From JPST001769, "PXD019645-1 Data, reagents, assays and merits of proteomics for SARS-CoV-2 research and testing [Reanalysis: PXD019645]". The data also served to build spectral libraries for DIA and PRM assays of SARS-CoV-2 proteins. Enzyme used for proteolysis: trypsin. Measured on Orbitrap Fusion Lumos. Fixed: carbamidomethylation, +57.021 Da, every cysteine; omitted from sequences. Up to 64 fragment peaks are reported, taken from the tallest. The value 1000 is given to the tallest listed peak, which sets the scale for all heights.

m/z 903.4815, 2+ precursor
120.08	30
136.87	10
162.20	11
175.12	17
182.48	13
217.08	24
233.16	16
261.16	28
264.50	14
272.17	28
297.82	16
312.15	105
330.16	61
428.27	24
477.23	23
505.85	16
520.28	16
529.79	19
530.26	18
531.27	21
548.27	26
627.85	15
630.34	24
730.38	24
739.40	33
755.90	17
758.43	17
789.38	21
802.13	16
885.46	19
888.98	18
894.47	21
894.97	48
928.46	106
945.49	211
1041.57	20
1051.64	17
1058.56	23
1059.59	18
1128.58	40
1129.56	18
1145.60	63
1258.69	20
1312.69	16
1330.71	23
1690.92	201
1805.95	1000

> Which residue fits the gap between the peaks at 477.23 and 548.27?
Measured gap 71.04 versus residue mass 71.04: a match to alanine (A).

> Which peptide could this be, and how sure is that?
DTIFALSLPFSGERPR, probability 0.99

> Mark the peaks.
| m/z | ion |
|---|---|
| 120.08 | imm F |
| 175.12 | y1 |
| 217.08 | b2 |
| 233.16 | IF-CO internal |
| 261.16 | IF internal |
| 272.17 | y2 |
| 312.15 | b3-H2O |
| 330.16 | b3 |
| 428.27 | y3 |
| 477.23 | b4 |
| 529.79 | y9(2+) |
| 530.26 | b5-H2O |
| 548.27 | b5 |
| 730.38 | b7-H2O |
| 894.47 | p-H2O(2+) |
| 894.97 | p-NH3(2+) |
| 928.46 | y8-NH3 |
| 945.49 | y8 |
| 1041.57 | y9-NH3 |
| 1058.56 | y9 |
| 1128.58 | y10-NH3 |
| 1145.60 | y10 |
| 1258.69 | y11 |
| 1312.69 | y12-NH3 |
| 1690.92 | y15 |
| 1805.95 | p |

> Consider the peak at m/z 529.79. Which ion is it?
The peak at m/z 529.79 comes from y9(2+), that is, the last 9 residues (LPFSGERPR), charge 2+.

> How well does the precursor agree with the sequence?
A theoretical m/z of 903.4809 puts the error at +0.7 ppm.

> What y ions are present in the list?
y1, y2, y3, y8, y9, y10, y11 and y15.